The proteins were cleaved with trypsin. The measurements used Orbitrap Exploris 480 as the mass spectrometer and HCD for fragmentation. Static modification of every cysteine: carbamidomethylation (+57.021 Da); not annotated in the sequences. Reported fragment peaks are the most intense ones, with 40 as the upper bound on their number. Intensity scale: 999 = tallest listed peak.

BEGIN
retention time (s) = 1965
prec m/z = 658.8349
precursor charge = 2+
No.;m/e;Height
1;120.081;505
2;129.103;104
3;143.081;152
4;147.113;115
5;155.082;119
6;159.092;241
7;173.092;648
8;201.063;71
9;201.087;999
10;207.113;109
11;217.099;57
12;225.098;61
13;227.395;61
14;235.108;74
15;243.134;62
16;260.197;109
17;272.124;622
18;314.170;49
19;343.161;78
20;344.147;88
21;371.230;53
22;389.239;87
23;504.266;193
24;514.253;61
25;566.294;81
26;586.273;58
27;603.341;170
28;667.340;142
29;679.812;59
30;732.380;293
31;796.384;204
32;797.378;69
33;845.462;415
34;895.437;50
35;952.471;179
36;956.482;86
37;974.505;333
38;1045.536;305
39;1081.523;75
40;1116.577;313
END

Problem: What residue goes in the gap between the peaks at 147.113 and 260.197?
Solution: The gap is 113.084, which matches leucine or isoleucine (L/I), residue mass 113.084.

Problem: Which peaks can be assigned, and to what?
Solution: 147.113 (y1), 260.197 (y2), 389.239 (y3), 504.266 (y4), 603.341 (y5), 732.380 (y6), 845.462 (y7), 974.505 (y8), 1045.536 (y9), 1116.577 (y10), 201.087 (b2), 272.124 (b3), 343.161 (b4), 129.103 (y1-H2O), 371.230 (y3-H2O), 173.092 (a2), 143.081 (AA internal), 243.134 (EL internal), 314.170 (AEL internal), 344.147 (EVD internal)

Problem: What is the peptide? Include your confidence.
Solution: AEAAELEVDELK
How sure: 99%

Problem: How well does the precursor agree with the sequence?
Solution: Using the theoretical m/z of 658.8326, one obtains an error of +3.4 ppm.

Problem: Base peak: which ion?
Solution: What appears at m/z 201.087 is b2, namely the first 2 residues (AE), charge 1+.

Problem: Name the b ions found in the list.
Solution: b2, b3 and b4.